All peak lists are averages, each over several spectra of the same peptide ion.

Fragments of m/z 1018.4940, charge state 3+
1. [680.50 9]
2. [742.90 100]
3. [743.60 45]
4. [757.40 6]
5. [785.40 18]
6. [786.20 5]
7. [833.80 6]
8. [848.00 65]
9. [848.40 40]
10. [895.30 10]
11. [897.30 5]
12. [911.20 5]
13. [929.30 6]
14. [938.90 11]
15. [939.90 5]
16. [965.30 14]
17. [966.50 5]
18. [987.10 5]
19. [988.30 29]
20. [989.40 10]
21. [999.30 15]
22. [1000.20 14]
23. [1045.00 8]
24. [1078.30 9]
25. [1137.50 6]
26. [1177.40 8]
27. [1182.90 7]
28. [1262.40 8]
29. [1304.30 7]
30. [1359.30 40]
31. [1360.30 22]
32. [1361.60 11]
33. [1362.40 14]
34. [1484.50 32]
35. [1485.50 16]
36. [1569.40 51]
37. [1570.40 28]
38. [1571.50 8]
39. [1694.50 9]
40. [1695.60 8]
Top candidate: DIGYHQMDGQDVPLPPIVLGQYGNDPSK, probability 0.90
Elemental formula: C135H205N35O44S
Monoisotopic mass: 3052.4600 Da
Matched intensity: 74%
Cleavages seen: 10 of 27
Residues whose order the peaks leave open: D1-D11, P13-L14, P16-I17, G20-Q21, Y22-N24, P26-K28
Labelled peaks:
680.50: b12^2+
742.90: y14^2+
785.40: b14^2+
833.80: b15^2+
848.00: y16^2+
897.30: y17^2+
938.90: b17^2+
965.30: y9
988.30: b18^2+
999.30: b9-H2O
1045.00: b19^2+
1078.30: y10
1137.50: b21^2+
1177.40: y11
1304.30: b24^2+
1359.30: b12
1360.30: b12 isotope
1362.40: b25^2+
1484.50: y14
1485.50: y14 isotope
1569.40: b14
1570.40: b14 isotope
1694.50: y16
1695.60: y16 isotope

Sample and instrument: Sample origin: Schizosaccharomyces pombe. Fragmentation was carried out by CID. Low-resolution MS/MS; allow 0.5 m/z on fragment masses.